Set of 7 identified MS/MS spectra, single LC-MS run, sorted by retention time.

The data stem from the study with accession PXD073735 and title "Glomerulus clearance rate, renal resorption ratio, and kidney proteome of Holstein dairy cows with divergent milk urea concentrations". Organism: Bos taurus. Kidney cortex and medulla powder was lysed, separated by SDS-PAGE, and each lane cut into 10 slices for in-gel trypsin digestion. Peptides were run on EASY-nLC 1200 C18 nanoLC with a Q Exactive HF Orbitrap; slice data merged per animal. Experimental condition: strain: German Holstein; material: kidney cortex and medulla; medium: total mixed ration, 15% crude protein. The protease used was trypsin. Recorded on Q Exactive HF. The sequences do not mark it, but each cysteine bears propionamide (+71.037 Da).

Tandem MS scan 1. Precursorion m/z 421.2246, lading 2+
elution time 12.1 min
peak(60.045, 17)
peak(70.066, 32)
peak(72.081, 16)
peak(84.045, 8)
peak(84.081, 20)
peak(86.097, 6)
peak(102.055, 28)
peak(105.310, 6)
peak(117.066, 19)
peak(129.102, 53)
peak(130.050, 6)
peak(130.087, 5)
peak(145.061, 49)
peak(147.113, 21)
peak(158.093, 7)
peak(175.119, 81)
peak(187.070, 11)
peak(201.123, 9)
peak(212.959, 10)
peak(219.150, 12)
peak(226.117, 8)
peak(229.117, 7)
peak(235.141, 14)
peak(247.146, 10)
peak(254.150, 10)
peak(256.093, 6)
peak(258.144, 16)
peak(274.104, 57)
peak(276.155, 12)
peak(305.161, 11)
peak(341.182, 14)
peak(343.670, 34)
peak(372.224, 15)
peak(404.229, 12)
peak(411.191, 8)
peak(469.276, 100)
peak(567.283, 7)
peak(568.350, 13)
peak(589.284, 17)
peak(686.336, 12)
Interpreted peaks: 147.113 (y1+) | 372.224 (y3+) | 469.276 (y4+) | 235.141 (y4++) | 568.350 (y5+) | 145.061 (b2+) | 274.104 (b3+) | 567.283 (b6+) | 129.102 (y1-H2O+) | 130.087 (y1-NH3+) | 258.144 (y2-NH3+) | 256.093 (b3-H2O+) | 60.045 (a1+) | 117.066 (a2+) | 187.070 (int GE) | 201.123 (int EV-CO) | 226.117 (int PQ) | 229.117 (int EV) | 70.066 (imm. P) | 72.081 (imm. V) | 84.045 (imm. E-H2O) | 84.081 (imm. K-NH3) | 102.055 (imm. E)
Putative peptide: SGEVPPQK (0.99)

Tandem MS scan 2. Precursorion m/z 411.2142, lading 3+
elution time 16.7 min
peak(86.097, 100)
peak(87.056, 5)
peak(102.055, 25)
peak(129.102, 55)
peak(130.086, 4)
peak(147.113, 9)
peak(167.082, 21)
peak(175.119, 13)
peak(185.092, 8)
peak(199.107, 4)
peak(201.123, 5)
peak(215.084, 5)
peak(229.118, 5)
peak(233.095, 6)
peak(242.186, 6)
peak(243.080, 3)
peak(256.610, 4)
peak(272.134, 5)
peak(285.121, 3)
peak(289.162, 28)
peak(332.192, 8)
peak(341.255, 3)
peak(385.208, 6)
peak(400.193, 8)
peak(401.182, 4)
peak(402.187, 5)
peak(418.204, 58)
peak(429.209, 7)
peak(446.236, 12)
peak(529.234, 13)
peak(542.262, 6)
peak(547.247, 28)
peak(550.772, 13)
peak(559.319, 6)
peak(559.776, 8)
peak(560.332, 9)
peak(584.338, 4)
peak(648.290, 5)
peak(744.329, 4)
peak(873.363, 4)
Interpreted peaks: 175.119 (y1+) | 289.162 (y2+) | 418.204 (y3+) | 547.247 (y4+) | 648.290 (y5+) | 559.776 (y9++) | 242.186 (b2+) | 341.255 (b3+) | 584.338 (b5+) | 272.134 (y2-NH3+) | 400.193 (y3-H2O+) | 401.182 (y3-NH3+) | 529.234 (y4-H2O+) | 744.329 (y6-H2O+) | 873.363 (y7-H2O+) | 550.772 (y9-H2O++) | 201.123 (int VE-CO) | 229.118 (int VE) | 86.097 (imm. L/I) | 87.056 (imm. N) | 102.055 (imm. E)
Putative peptide: IKVENTEENR (0.99)

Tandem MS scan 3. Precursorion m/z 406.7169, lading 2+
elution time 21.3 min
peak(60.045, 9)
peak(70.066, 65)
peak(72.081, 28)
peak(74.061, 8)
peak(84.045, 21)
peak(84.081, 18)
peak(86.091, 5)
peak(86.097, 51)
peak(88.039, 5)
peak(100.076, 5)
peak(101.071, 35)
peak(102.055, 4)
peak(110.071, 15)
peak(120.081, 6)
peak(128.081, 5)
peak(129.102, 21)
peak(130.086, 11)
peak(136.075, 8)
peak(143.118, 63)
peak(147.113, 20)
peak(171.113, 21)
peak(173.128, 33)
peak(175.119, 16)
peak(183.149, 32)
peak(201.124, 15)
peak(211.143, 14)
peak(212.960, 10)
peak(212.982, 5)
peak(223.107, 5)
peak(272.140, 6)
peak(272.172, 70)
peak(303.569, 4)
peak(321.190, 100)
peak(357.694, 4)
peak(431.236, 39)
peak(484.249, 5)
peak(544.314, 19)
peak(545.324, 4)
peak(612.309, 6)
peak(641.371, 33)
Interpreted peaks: 175.119 (y1+) | 272.172 (y2+) | 484.249 (y4+) | 612.309 (y5+) | 201.124 (b2+) | 60.045 (a1+) | 173.128 (a2+) | 70.066 (imm. P) | 84.045 (imm. Q-NH3) | 86.097 (imm. L/I) | 88.039 (imm. D) | 101.071 (imm. Q)
Putative peptide: SLQPDPR (0.95)

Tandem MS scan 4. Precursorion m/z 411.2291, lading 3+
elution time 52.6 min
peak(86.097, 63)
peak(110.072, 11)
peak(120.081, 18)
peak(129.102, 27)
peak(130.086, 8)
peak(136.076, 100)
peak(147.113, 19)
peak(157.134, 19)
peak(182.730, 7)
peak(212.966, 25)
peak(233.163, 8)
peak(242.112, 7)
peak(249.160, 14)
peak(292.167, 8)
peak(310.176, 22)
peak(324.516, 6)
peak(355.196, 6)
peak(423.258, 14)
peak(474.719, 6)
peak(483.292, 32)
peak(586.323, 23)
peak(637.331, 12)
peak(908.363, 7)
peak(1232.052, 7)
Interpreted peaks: 147.113 (y1+) | 310.176 (y2+) | 423.258 (y3+) | 586.323 (y4+) | 483.292 (b5+) | 129.102 (y1-H2O+) | 130.086 (y1-NH3+) | 292.167 (y2-H2O+) | 242.112 (int PGS) | 355.196 (int PGSI) | 86.097 (imm. L/I) | 136.076 (imm. Y)
Putative peptide: KPGSIYYLYK (0.99)

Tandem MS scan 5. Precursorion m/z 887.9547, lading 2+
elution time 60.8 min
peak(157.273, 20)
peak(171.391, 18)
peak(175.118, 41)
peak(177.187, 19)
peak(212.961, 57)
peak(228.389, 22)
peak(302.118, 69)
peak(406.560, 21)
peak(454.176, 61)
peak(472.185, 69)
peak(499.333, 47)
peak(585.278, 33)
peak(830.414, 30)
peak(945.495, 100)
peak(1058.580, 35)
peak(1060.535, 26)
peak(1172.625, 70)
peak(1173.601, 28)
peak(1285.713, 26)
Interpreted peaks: 175.118 (y1+) | 499.333 (y4+) | 945.495 (y8+) | 1058.580 (y9+) | 1172.625 (y10+) | 1285.713 (y11+) | 302.118 (b2+) | 830.414 (b7+) | 472.185 (b4-H2O+)
Putative peptide: [Acetyl]-MQSTLNLSTEEPVKR (0.99)

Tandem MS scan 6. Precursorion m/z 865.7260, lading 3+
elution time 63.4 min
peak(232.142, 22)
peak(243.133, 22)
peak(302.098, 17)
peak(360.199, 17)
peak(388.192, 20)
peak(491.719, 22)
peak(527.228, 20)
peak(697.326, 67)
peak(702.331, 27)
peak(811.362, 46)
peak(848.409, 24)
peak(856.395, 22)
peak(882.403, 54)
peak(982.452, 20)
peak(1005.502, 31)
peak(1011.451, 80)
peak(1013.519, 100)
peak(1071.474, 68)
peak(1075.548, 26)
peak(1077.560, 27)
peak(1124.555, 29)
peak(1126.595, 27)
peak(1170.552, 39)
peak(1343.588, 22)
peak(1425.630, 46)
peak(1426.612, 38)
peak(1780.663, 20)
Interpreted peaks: 697.326 (y5+) | 811.362 (y6+) | 882.403 (y7+) | 1011.451 (y8+) | 1124.555 (y9+) | 1425.630 (y12+) | 388.192 (b4+) | 856.395 (b10+) | 1071.474 (b13+) | 1170.552 (b14+) | 982.452 (b12-H2O+) | 491.719 (b12-H2O++) | 360.199 (a4+) | 243.133 (int EL) | 302.098 (int GDE)
Putative peptide: SSGRPAGGADGSAVGDELEANPFYDR (0.90)

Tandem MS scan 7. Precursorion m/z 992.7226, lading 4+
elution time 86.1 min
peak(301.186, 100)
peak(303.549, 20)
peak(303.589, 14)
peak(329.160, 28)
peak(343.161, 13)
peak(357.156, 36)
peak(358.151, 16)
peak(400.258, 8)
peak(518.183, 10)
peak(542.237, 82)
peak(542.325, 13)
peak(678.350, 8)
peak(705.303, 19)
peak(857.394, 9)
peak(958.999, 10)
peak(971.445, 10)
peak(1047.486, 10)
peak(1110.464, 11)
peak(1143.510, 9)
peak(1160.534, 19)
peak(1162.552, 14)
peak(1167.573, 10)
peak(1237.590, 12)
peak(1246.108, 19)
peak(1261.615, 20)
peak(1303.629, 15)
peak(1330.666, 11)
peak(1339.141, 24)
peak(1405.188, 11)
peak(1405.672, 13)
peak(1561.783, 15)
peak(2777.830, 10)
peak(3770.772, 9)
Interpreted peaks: 301.186 (y3+) | 400.258 (y4+) | 542.325 (y6+) | 1561.783 (y15+) | 1246.108 (y24++) | 1303.629 (y25++) | 1339.141 (y26++) | 357.156 (b3+) | 542.237 (b5+) | 705.303 (b6+) | 1160.534 (b10+) | 1237.590 (y24-NH3++) | 1143.510 (b10-NH3+) | 329.160 (a3+) | 343.161 (int IDN) | 358.151 (int GWN)
Putative peptide: [Acetyl]-AGWNAYIDNLMADGTCQDAAIVGYKDSPSVWAAVPGK (0.90)